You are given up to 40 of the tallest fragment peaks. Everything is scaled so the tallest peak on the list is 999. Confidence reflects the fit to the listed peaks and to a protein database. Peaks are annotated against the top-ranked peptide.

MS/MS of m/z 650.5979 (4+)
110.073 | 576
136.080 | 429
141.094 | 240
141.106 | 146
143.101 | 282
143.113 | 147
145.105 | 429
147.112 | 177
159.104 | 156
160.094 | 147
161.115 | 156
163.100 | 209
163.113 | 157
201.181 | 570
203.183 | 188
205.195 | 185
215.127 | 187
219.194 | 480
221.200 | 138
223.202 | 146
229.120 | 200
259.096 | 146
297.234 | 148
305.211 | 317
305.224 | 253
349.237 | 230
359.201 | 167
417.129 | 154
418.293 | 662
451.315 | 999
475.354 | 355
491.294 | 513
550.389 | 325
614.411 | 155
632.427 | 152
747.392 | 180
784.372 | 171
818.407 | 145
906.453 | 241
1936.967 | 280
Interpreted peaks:
451.315 y1
418.293 b1
550.389 y2
305.211 intact tag
1936.967 b15
614.411 b3-H2O
632.427 b3
First choice: [iTRAQ8plex]-ILTEGEGYERPNEGSIVK[iTRAQ8plex] (very likely)
Molecular formula: C100[13C]14H187N29[15N]2O37 | Precursor mass error: -18.8 ppm | Intensity explained: 26% | Bond coverage: 5 of 17 | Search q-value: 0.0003 | Neutral mass: 2598.362 Da

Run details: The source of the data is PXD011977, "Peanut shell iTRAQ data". The specimen is from Arachis hypogaea. The enzyme used for digestion was trypsin. Mass spectrometer used: TripleTOF 5600.